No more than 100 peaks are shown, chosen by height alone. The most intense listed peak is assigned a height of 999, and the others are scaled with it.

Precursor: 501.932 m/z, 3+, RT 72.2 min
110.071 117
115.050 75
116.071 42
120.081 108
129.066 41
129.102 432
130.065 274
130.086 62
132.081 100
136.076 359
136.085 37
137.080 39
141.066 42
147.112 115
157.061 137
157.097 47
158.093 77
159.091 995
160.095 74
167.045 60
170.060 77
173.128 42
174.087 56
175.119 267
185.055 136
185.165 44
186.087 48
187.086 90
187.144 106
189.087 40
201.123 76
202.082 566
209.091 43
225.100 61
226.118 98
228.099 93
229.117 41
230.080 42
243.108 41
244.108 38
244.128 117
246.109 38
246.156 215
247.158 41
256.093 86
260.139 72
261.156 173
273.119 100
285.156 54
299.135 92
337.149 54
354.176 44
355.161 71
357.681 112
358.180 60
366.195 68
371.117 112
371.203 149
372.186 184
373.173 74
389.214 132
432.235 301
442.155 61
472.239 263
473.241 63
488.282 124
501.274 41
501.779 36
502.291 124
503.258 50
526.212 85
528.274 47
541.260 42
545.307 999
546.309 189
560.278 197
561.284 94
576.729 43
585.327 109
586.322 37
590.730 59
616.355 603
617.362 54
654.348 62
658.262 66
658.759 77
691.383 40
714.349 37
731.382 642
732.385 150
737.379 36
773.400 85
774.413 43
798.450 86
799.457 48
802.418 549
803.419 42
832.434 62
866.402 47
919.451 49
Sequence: DKEVISTWGVQNK
Estimated confidence: confident
Chemical formula: C66H106N18O22
Monoisotopic mass: 1502.7729 Da
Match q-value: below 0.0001
Observed mass: 1502.774 Da
Stretches of unproven order: D1-K2
Identified fragments: 147.112 y1, 261.156 y2, 389.214 y3, 488.282 y4, 545.307 y5, 731.382 y6, 366.195 y6(2+), 832.434 y7, 919.451 y8, 244.128 b2, 373.173 b3, 187.086 b3(2+), 472.239 b4, 585.327 b5, 773.400 b7, 129.102 y1-18, 130.086 y1-17, 371.203 y3-18, 372.186 y3-17, 528.274 y5-17, 714.349 y6-17, 357.681 y6-17(2+), 226.118 b2-18, 355.161 b3-18, 654.348 b6-18, 285.156 internal GVQ, 159.091 immonium W, 160.095 immonium W+i, 358.180 y6-17(2+)+i, 473.241 b4+i, 546.309 y5+i, 732.385 y6+i
Likely also present: SNADALWAR, charge 2, m/z 502.25; its peaks: 175.119 y1, 202.082 b2, 246.156 y2, 273.119 b3, 432.235 y3, 616.355 y5, 802.418 y7

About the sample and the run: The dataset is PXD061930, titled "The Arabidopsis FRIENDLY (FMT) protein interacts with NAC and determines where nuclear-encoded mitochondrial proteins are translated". Sample source (organism): Arabidopsis thaliana. Recorded for this sample: material: seedlings; time: 8 days growth, 6 h biotin labelling; medium: liquid medium; extract: streptavidin-purified biotinylated proteins, on-bead trypsin digest. Peptides were produced with trypsin as the protease. Instrument for these spectra: Q Exactive Plus.